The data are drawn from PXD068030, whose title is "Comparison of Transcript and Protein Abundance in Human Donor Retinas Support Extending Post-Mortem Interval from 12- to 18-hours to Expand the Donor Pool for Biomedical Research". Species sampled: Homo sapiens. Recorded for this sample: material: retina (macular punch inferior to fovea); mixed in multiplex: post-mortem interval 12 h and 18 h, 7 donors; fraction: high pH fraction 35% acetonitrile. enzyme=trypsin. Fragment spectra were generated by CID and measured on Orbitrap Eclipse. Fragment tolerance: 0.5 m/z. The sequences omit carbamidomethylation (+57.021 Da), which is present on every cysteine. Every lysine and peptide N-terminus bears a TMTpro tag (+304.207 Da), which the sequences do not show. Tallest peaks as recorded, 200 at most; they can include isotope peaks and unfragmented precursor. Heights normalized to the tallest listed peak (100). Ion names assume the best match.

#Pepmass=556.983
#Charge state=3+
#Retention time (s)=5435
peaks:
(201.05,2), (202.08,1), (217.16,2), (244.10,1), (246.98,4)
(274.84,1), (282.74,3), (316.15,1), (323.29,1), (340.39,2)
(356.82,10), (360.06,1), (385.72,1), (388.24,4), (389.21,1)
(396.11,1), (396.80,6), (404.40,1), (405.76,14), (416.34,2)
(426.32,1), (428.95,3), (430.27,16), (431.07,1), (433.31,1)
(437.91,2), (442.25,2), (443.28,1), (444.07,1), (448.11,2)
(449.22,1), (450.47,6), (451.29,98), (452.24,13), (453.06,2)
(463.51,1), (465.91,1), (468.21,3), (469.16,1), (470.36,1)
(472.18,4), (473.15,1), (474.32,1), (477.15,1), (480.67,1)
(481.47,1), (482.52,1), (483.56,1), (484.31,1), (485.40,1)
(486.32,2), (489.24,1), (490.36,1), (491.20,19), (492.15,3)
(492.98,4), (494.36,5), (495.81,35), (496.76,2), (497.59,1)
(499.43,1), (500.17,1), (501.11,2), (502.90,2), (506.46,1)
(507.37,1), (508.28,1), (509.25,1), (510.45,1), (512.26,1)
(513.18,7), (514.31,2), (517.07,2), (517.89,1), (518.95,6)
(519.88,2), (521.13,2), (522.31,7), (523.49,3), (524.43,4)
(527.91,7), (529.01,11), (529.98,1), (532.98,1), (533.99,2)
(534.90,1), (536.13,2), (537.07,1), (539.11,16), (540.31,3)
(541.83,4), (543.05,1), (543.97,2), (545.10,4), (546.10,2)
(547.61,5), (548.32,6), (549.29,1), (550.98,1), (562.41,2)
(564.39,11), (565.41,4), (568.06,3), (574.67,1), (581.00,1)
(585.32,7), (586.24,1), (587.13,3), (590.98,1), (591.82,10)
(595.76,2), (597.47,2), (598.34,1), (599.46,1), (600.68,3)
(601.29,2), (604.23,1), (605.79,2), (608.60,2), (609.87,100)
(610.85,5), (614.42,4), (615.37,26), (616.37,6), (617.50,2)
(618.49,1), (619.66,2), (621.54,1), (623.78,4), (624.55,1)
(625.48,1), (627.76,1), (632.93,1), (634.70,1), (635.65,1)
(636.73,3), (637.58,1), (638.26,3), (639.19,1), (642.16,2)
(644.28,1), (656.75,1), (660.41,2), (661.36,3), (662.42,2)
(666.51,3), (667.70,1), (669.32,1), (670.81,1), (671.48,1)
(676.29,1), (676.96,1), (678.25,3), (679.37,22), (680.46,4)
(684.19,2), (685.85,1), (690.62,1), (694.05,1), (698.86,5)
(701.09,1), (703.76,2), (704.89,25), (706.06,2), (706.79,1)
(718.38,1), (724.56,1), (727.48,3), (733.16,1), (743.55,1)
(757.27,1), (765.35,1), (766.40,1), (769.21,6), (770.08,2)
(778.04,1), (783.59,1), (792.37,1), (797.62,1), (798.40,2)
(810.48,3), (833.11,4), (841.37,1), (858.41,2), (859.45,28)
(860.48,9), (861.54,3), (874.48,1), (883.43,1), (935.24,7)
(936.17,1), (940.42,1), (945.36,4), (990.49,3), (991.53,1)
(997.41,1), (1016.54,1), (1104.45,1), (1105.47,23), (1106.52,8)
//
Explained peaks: 451.29 is y1 | 564.39 is y2 | 679.37 is y3 | 810.48 is y4 | 405.76 is y4++ | 527.91 is y6++ | 468.21 is b1 | 615.37 is b2 | 356.82 is b3++ | 859.45 is b4 | 430.27 is b4++ | 990.49 is b5 | 495.81 is b5++ | 1105.47 is b6 | 609.87 is b7++ | 661.36 is y3-H2O | 452.24 is y1 13C | 469.16 is b1 13C | 565.41 is y2 13C | 616.37 is b2 13C | 680.46 is y3 13C | 860.48 is b4 13C | 991.53 is b5 13C | 1106.52 is b6 13C
Assignment: YFPFMDLK (confident, 99%)
Mods: only the fixed ones
Explained intensity: 52%
Bond coverage: 7 of 7
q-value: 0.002
Source protein: Nuclear pore membrane glycoprotein 210 (NUP210, Q8TEM1)
Protein positions: 1013-1020